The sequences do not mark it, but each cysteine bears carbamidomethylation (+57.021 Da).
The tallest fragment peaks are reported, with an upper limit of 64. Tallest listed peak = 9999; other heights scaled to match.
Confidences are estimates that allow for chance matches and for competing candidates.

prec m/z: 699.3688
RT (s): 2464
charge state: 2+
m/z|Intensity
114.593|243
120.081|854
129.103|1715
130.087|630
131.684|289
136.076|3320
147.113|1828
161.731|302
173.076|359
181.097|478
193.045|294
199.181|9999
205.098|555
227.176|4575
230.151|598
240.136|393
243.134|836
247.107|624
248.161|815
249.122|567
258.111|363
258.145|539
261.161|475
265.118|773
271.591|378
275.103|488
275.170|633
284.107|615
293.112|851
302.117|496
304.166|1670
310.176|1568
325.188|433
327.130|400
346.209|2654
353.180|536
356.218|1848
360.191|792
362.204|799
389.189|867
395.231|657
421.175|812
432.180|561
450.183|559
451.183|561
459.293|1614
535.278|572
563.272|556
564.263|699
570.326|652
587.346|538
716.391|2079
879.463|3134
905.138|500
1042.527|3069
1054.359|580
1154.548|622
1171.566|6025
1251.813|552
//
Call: LIEYYQ[+0.9840]QLAQK, probability 95%
Modifications: deamidation on Q6
Molecular formula: C65H100N14O20
Calculated mass: 1396.7238 Da
Intensity explained: 70%
Protein: Dynactin subunit 4 (DCTN4, Q9UJW0)
Position in protein: 147-157
Protein's organism: Homo sapiens
Neutral mass: 1396.723 Da
Peak assignments: 129.103 [y1-H2O], 130.087 [y1-NH3], 136.076 [imm Y], 147.113 [y1], 199.181 [a2], 227.176 [b2], 243.134 [internal IE], 258.111 [internal Q[+0.9840]Q], 258.145 [y2-NH3], 265.118 [internal EY-CO], 275.103 [internal EY-H2O], 275.170 [y2], 293.112 [internal EY], 346.209 [y3], 356.218 [b3], 421.175 [internal YQ[+0.9840]Q], 459.293 [y4], 570.326 [y5-NH3], 587.346 [y5], 716.391 [y6], 879.463 [y7], 1042.527 [y8], 1154.548 [y9-NH3], 1171.566 [y9]

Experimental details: Sample from Homo sapiens. Protease used: trypsin. Fragmentation | HCD.